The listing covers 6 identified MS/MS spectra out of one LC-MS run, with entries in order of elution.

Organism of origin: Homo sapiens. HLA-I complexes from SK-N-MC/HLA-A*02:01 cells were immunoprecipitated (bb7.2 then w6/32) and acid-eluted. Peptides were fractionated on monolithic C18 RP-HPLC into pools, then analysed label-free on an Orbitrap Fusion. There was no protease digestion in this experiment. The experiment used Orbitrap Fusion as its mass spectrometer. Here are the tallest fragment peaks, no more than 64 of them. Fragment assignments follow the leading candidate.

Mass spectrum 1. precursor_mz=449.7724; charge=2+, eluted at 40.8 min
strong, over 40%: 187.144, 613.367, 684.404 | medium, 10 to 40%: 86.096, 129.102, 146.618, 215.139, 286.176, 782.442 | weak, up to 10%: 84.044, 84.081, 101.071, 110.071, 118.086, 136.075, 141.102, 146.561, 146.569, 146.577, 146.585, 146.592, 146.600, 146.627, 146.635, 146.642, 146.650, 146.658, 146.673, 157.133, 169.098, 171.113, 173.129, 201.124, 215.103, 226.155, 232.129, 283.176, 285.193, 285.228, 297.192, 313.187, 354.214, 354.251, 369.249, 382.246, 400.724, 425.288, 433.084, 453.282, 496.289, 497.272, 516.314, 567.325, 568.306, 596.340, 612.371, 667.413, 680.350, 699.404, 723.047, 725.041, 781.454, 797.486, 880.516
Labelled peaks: 84.081 Imm-K-NH3; 86.096 Imm-L/I; 118.086 y1; 141.102 internal AP-CO; 169.098 internal AP; 187.144 a2; 215.103 y2-NH3; 215.139 b2; 226.155 internal PK; 232.129 y2; 283.176 internal PKG; 285.193 internal KGV; 286.176 b3; 297.192 internal APK; 313.187 y3-H2O; 354.214 internal APKG; 382.246 internal PKGV; 496.289 internal PKGVN; 516.314 y5; 596.340 y6-NH3; 613.367 y6; 667.413 b7; 684.404 y7; 781.454 b8; 797.486 y8
Proposed peptides:
#1 TLAPKGVNV (0.99)

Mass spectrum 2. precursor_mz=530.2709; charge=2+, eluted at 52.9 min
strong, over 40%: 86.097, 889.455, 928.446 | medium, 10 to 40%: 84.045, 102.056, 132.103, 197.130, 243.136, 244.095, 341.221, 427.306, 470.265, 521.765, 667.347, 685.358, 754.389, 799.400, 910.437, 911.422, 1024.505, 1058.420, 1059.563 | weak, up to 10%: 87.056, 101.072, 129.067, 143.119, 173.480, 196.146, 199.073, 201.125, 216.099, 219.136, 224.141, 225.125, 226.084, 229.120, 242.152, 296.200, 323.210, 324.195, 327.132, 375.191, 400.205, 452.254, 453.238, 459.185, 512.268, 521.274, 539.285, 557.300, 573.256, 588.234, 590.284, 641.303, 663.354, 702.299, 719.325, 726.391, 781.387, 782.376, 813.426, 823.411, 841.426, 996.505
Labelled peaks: 84.045 Imm-E-H2O; 86.097 Imm-L/I; 87.056 Imm-N; 101.072 a1; 102.056 Imm-E; 132.103 y1; 201.125 internal VE-CO; 216.099 internal SQ; 224.141 b2-H2O; 225.125 b2-NH3; 226.084 internal NE-H2O; 229.120 internal VE; 242.152 b2; 243.136 y2-H2O; 244.095 internal NE; 323.210 b3-H2O; 324.195 b3-NH3; 341.221 b3; 375.191 y3; 452.254 b4-H2O; 453.238 b4-NH3; 459.185 internal ESQN; 470.265 b4; 521.274 parent-H2O++; 521.765 parent-NH3++; 539.285 b5-H2O; 557.300 b5; 573.256 y5-NH3; 590.284 y5; 667.347 b6-H2O; 685.358 b6; 702.299 y6-NH3; 719.325 y6; 781.387 b7-H2O; 782.376 b7-NH3; 799.400 b7; 910.437 b8-H2O; 911.422 b8-NH3; 928.446 b8
Proposed peptides:
#1 QLVESQNEL (0.99)

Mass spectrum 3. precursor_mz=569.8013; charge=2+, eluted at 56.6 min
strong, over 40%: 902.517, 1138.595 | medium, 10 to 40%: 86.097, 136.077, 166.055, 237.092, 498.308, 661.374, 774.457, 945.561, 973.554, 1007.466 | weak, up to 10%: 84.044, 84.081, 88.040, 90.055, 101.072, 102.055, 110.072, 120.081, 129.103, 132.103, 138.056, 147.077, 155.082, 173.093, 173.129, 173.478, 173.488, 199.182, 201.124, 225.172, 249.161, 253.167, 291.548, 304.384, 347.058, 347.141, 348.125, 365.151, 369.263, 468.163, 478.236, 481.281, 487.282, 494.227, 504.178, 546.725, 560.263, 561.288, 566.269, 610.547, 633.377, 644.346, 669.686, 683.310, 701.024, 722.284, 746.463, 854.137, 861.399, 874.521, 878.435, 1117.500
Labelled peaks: 84.044 Imm-E-H2O; 86.097 Imm-L/I; 101.072 Imm-Q; 102.055 Imm-E; 136.077 Imm-Y; 166.055 y1; 173.093 y2-CH4SO; 237.092 y2; 253.167 b2-NH3; 347.141 y3-H2O; 348.125 y3-NH3; 365.151 y3; 369.263 b3; 478.236 y4; 481.281 b4-NH3; 487.282 b8++; 498.308 b4; 561.288 parent-NH3++; 633.377 a5; 644.346 b5-NH3; 661.374 b5; 746.463 a6; 774.457 b6; 874.521 a7; 902.517 b7; 945.561 a8; 973.554 b8; 1138.595 parent
Proposed peptides:
#1 RLVEYLQAM[+15.9949] (0.99)

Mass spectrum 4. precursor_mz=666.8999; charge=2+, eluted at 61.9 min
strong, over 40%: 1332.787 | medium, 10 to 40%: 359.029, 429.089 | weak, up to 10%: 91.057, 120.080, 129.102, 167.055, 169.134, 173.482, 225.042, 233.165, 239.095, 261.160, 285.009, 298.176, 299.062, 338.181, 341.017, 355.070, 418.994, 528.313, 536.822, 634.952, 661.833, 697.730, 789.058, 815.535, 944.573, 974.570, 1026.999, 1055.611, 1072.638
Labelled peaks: 120.080 Imm-F; 233.165 a2; 261.160 b2; 528.313 y9-NH3++; 536.822 y9++; 815.535 y7; 944.573 y8; 974.570 b8; 1055.611 y9-NH3; 1072.638 y9; 1332.787 parent
Proposed peptides:
#1 FIQESKLKINL (0.90)

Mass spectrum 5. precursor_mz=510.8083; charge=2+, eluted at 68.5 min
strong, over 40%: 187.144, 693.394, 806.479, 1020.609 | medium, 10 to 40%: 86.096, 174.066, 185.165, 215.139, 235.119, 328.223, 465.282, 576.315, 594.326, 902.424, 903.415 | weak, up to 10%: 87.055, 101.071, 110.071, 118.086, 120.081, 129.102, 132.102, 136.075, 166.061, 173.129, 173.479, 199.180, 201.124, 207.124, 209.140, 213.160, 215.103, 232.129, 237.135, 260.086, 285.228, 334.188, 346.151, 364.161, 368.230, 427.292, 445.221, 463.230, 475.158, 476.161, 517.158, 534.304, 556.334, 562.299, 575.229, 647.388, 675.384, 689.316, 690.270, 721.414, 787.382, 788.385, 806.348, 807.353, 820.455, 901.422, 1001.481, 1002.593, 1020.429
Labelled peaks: 86.096 Imm-L/I; 110.071 Imm-H; 132.102 y1; 187.144 a2; 207.124 internal PH-CO; 209.140 internal HV-CO; 213.160 y2-H2O; 215.139 b2; 235.119 internal PH; 237.135 internal HV; 328.223 b3; 334.188 internal PHV; 346.151 internal EPH-H2O; 364.161 internal EPH; 368.230 y3; 427.292 b4; 463.230 internal VEPH; 465.282 y4; 556.334 b5; 576.315 y5-H2O; 594.326 y5; 675.384 y6-H2O; 693.394 y6; 806.479 y7; 1020.609 parent
Proposed peptides:
#1 TLIVEPHVI (0.90)

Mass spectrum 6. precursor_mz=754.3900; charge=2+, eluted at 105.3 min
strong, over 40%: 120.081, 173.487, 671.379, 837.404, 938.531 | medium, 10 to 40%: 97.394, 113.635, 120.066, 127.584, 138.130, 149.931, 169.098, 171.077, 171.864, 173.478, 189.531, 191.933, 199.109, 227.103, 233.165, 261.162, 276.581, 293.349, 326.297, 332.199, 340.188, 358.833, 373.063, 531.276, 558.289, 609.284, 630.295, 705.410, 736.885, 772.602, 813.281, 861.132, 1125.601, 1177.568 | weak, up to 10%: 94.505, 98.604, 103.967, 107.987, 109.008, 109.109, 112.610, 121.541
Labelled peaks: 120.066 y1; 120.081 Imm-F; 233.165 a2; 261.162 b2; 332.199 b3; 340.188 internal PEL; 558.289 b5; 671.379 b6; 837.404 y8; 938.531 b9
Proposed peptides:
#1 FLAPELPAVSEFST (0.90)